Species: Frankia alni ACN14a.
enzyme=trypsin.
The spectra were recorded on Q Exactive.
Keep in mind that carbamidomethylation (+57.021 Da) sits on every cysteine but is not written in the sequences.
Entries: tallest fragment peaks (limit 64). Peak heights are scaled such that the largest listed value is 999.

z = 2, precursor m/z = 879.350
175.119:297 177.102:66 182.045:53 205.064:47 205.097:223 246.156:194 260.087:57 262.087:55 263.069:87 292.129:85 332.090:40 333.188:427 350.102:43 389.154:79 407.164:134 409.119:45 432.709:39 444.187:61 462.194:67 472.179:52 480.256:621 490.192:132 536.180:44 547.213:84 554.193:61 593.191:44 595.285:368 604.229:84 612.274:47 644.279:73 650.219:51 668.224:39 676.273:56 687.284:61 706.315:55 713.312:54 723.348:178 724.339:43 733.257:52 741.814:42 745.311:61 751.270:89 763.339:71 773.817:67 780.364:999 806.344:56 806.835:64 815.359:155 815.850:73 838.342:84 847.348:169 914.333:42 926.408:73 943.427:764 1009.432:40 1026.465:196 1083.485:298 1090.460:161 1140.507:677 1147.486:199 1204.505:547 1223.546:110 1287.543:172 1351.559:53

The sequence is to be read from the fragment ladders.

A precursor at m/z 879.350 with charge 2+ means a neutral mass of 1756.685 Da.

From a start of water plus a proton (19.018), the y ions read from the C-terminal end:
y1 175.119: +156.101 = R
y2 246.156: +71.037 = A
y3 333.188: +87.032 = S
y4 480.256: +147.068 = F
y5 595.285: +115.029 = D
y6 723.348: +128.063 = Q
y7 780.364: +57.016 = G
y8 943.427: +163.063 = Y
y9 1090.460: +147.033 = M(+15.99)
y10 1147.486: +57.026 = G
y11 1204.505: +57.019 = G
Interval from the last y ion to the full peptide (MH+): 553.19 = an unresolved gap

b ladder from the N-terminus, baseline proton = 1.007:
b2 205.097: +204.090 = possibly F + G (order not shown)
b3 292.129: +87.032 = S
b5 554.193: +262.064 = possibly D + M(+15.99), or M + M (order not shown)

What the steps support is <204.090>S<262.064>GGM(ox)YGQDFSAR; they leave the rest open.

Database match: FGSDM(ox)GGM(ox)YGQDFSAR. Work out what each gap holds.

- FG: calculated 204.090, observed 204.090
- DM(ox): calculated 262.062, observed 262.064
The whole peptide comes to 1756.682 Da, against 1756.685 measured.

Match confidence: confident
Annotation: y1 at 175.119, y2 at 246.156, y3 at 333.188, y4 at 480.256, y5 at 595.285, y6 at 723.348, y7 at 780.364, y8 at 943.427, y9 at 1090.460, y10 at 1147.486, y11 at 1204.505, y12^2+ at 676.273, b2 at 205.097, b3 at 292.129, b5 at 554.193, y6-17 at 706.315, y7-17 at 763.339, y8-17 at 926.408, y9-64 at 1026.465, y10-64 at 1083.485, y11-64 at 1140.507, y12-64 at 1287.543, y12-64^2+ at 644.279, b5-64 at 490.192, b5-18 at 536.180, b6-64 at 547.213, b7-18 at 650.219, b8-64 at 751.270, b9-64 at 914.333, a2 at 177.102, precursor-64^2+ at 847.348, internal M(ox)G at 205.064, internal GSD at 260.087, internal M(ox)GG at 262.087, internal DM(ox) at 263.069, internal SDM(ox)-18 at 332.090, internal SDM(ox) at 350.102, internal M(ox)GGM(ox) at 409.119